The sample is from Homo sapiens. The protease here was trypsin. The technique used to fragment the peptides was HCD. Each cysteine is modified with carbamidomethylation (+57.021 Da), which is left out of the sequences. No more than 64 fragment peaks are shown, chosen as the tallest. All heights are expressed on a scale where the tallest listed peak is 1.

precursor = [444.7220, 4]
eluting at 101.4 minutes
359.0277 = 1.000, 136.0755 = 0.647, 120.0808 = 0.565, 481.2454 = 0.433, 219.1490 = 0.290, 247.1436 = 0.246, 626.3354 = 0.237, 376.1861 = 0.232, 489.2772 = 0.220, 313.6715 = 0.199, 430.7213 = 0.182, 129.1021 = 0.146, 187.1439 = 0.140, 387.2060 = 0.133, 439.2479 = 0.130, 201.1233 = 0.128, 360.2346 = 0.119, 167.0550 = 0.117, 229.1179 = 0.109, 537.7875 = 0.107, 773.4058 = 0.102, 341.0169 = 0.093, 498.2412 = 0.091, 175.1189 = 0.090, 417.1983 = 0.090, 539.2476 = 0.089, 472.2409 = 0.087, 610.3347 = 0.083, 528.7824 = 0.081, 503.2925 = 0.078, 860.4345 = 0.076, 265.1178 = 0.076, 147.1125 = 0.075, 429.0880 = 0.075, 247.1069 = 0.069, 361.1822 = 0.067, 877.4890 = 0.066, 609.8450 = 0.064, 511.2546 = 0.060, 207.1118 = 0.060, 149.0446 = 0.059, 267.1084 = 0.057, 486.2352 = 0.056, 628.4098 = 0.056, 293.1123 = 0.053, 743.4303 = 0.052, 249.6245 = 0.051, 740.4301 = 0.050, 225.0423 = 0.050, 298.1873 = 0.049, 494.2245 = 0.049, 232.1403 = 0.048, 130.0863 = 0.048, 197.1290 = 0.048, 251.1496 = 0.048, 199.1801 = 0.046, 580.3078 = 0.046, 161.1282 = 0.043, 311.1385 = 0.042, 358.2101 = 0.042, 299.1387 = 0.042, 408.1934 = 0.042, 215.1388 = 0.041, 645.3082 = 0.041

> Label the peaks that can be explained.
147.1125 (y1), 360.2346 (y3), 489.2772 (y4), 626.3354 (y5), 313.6715 (y5 2+), 773.4058 (y6), 387.2060 (y6 2+), 860.4345 (y7), 430.7213 (y7 2+), 481.2454 (y8 2+), 537.7875 (y9 2+), 247.1436 (b2), 376.1861 (b3), 539.2476 (b4), 129.1021 (y1-H2O), 130.0863 (y1-NH3), 472.2409 (y8-H2O 2+), 528.7824 (y9-H2O 2+), 219.1490 (a2), 511.2546 (a4), 187.1439 (internal LT-CO), 197.1290 (internal LT-H2O), 201.1233 (internal VE-CO), 215.1388 (internal LT), 229.1179 (internal VE), 265.1178 (internal EY-CO), 267.1084 (internal HE), 293.1123 (internal EY), 120.0808 (immonium F), 136.0755 (immonium Y)

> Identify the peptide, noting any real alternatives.
FVEYYLTSFHEGRK
Reliability: firm, 99%

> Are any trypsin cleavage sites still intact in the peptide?
1, on the C-terminal side of R13.

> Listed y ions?
y1, y3, y4, y5, y6, y7, y8 and y9.